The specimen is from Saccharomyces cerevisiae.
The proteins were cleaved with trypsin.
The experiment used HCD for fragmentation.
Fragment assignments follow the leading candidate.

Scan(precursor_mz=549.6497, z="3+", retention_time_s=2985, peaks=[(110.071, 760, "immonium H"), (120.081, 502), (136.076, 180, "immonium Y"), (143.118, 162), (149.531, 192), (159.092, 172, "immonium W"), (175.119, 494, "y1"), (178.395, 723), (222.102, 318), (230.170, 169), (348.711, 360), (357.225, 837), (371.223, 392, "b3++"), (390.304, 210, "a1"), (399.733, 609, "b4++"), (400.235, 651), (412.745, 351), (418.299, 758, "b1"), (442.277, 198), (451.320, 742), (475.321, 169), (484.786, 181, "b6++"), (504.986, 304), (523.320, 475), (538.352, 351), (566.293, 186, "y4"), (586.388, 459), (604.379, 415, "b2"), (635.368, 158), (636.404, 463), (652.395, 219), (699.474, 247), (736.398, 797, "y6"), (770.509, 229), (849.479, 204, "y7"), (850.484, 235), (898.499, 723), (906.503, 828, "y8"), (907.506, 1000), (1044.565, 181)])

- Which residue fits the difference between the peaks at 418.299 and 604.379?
  The gap amounts to 186.080; the matching residue is tryptophan (W) at residue mass 186.079.

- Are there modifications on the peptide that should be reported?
  Yes. To be listed: a TMTpro tag on the N-terminus.

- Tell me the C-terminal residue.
  Residue: arginine (R).

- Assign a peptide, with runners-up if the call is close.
  [+304.2071]-LWHGIGILYDR
Confidence: 99%

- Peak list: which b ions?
  b1, b2, b3, b4 and b6.

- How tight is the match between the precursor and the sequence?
  The theoretical m/z is 549.6494, which gives an error of +0.5 ppm.

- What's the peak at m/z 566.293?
  Peak m/z 566.293 -> y4: the last 4 residues (LYDR), charge 1+.